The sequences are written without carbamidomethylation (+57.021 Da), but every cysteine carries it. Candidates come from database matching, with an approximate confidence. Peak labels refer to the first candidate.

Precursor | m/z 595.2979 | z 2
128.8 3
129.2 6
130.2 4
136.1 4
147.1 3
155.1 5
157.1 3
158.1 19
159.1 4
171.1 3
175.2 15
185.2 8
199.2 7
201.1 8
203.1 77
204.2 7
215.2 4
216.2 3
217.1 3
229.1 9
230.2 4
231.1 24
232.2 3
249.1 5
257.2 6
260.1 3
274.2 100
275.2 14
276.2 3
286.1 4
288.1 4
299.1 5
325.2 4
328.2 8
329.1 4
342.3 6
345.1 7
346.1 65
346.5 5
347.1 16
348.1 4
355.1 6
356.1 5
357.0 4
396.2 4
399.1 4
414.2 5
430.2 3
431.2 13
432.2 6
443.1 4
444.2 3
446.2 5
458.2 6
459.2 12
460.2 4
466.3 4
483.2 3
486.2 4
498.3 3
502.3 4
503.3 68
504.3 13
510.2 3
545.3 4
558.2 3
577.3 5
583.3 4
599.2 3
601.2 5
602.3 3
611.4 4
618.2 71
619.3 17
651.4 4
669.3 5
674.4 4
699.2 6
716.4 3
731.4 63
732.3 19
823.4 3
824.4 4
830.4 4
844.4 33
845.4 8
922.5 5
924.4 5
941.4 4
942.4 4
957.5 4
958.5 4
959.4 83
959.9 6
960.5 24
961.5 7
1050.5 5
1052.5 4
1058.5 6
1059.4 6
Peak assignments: 175.2 -> y1 +R; 274.2 -> y2 +V; 446.2 -> y4 +GD; 503.3 -> y5 +G; 618.2 -> y6 +D; 731.4 -> y7 +I; 844.4 -> y8 +L; 959.4 -> y9 +D; 1058.5 -> y10 +V; 231.1 -> b2 +MV; 346.1 -> b3 +D; 459.2 -> b4 +L; 158.1 -> y1-NH3; 486.2 -> y5-NH3; 601.2 -> y6-NH3; 941.4 -> y9-H2O; 942.4 -> y9-NH3; 328.2 -> b3-H2O; 669.3 -> b6-H2O; 203.1 -> a2; 431.2 -> a4; 460.2 -> b4 iso1; 504.3 -> y5 iso1; 619.3 -> y6 iso1; 732.3 -> y7 iso1; 845.4 -> y8 iso1
Top candidate: MVDLIDGGDVR
Probability: 0.99
Modifications: none
Precursor error: +0.3 ppm
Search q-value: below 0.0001
Protein match: RNA-binding S4 (Tery_4198, Q10X22)
Order not shown by the fragments: G8-D9

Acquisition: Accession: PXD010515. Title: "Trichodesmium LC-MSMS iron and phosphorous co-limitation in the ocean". The specimen is from Trichodesmium erythraeum IMS101. Conditions of this sample: strain: IMS101. enzyme=trypsin. Spectra from Orbitrap Fusion. The fragment scans are low resolution (about ±0.5 m/z).